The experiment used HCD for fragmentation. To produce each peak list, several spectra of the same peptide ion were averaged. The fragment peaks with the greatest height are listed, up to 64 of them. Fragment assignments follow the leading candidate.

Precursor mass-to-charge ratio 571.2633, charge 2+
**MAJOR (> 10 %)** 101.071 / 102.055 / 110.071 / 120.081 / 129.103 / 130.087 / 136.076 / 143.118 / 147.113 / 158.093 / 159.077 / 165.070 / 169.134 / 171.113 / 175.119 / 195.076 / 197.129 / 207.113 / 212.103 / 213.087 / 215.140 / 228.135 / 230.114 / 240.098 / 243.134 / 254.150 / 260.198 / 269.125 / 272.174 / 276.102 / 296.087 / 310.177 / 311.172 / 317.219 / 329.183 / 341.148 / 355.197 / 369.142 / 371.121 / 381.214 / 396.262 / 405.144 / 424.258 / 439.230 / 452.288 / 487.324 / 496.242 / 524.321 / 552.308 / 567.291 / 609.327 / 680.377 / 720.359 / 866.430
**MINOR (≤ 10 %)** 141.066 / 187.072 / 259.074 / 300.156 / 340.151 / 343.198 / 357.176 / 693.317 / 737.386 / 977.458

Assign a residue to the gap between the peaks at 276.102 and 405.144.
The distance between the peaks is 129.042, which fits the residue mass of glutamate (E), 129.043.

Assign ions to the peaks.
y1 147.113, y1-H2O 129.103, Imm-Y 136.076, y1-NH3 130.087, y2 310.177, y3 381.214, y4 496.242, Imm-Q 101.071, b2-CH4SO 212.103, y5 609.327, b2 276.102, y6-NH3 720.359, y7 866.430, Imm-E 102.055, b3 405.144, b3-CH4SO 341.148, internal LDA 300.156, internal QLD 357.176, b2-NH3 259.074, y6 737.386, y8-NH3 977.458

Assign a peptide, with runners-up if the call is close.
M[+15.9949]QEQLDAYK, very strong

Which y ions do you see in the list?
y1, y2, y3, y4, y5, y6 and y7.